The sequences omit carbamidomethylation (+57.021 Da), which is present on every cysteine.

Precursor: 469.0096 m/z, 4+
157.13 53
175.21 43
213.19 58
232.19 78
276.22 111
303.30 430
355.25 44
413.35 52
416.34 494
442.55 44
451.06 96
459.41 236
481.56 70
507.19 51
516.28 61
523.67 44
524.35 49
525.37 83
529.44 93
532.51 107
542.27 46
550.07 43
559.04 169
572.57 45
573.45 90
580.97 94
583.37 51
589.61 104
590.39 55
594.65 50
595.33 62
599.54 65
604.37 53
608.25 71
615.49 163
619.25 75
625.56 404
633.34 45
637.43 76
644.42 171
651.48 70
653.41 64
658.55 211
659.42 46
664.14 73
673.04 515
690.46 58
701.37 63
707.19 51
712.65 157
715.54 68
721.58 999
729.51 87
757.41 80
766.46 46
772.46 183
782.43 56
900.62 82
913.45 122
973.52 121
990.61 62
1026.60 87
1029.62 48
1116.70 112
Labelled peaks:
175.21 → y1 +R
232.19 → y2 +G
303.30 → y3 +A
416.34 → y4 +L
658.55 → y6 +EL
772.46 → y7 +N
900.62 → y8 +K
451.06 → y8++
1029.62 → y9 +E
1116.70 → y10 +S
559.04 → y10++
615.49 → y11++ +I
721.58 → y13++ +PD
573.45 → y15+++ +FK
157.13 → b2 +GV
644.42 → b6
757.41 → b7 +I
973.52 → b9 +SE
712.65 → y13-H2O++
276.22 → a3
529.44 → y5 or b5
673.04 → y12++ or b12++
729.51 → b13++ or a7
659.42 → y6 M+1
Rank 1: GVFKPDISEKNELLAGR [99%]
Molecular formula: C83H137N23O26
Precursor error: -0.6 ppm
Share of listed intensity explained: 60%
Bonds covered: 12 of 16
Observed mass: 1872.009 Da
Order not fixed by the main ion series: G1-V2, F3-K4, P5-D6, E12-L13

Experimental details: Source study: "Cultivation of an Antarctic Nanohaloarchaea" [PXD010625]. Sample conditions: run type: fraction series; organism: Candidatus Nanohaloarchaeum antarcticus with Halorubrum lacusprofundi (enrichment co-culture); material: cells (whole cell protein extract); extract: SDS-PAGE gel slice, in-gel trypsin digest; fraction: gel slice 52-95 kDa. Protease: trypsin. MS instrument: Orbitrap Fusion Lumos. Fragments were measured at unit resolution, so match them within 0.5 m/z.